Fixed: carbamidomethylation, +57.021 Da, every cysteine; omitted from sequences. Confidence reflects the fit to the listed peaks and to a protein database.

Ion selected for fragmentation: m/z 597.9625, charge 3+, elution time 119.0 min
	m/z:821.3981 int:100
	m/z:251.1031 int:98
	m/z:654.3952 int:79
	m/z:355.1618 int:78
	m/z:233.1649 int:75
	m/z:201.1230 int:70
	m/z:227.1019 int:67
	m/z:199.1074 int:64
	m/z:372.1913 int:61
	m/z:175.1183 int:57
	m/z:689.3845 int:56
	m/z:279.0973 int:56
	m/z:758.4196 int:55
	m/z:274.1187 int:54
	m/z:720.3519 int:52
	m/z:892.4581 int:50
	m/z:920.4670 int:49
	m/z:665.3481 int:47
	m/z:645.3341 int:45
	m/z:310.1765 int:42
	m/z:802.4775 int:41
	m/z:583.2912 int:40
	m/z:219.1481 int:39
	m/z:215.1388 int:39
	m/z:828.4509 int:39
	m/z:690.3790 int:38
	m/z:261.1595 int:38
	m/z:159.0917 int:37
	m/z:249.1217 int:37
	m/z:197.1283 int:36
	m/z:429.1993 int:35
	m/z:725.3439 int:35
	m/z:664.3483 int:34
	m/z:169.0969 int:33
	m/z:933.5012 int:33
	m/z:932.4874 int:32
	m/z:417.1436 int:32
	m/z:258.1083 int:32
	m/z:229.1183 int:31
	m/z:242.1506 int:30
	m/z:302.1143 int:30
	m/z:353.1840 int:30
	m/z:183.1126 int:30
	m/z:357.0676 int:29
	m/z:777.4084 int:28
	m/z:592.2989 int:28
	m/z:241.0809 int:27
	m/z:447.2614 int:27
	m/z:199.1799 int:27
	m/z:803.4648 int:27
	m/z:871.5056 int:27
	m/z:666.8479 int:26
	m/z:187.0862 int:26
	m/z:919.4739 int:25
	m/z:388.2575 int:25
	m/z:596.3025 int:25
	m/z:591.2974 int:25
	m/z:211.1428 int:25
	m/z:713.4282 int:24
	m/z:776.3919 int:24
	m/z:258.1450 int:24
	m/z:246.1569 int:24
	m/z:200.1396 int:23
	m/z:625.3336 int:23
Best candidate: PEQIQEFVTHSWYK
Chance of being right: 99%
Monoisotopic mass: 1790.8628 Da | Matched intensity: 23% | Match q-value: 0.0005 | Source protein: Hydrogenase large subunit (mbhL1, O66895) | Residues: 363-376 | Stretches of unproven order: P1-E2, I4-Q5, S11-W12, Y13-K14
What each peak is: 159.0917 (imm(W)), 199.1074 (a2), 227.1019 (b2), 310.1765 (y2), 355.1618 (b3), 583.2912 (y4), 596.3025 (b5), 720.3519 (y5), 725.3439 (b6), 821.3981 (y6), 920.4670 (y7)

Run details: Material from Aquifex aeolicus was analysed. enzyme=trypsin. The fragmentation method was HCD, and the measurements were made on Q Exactive.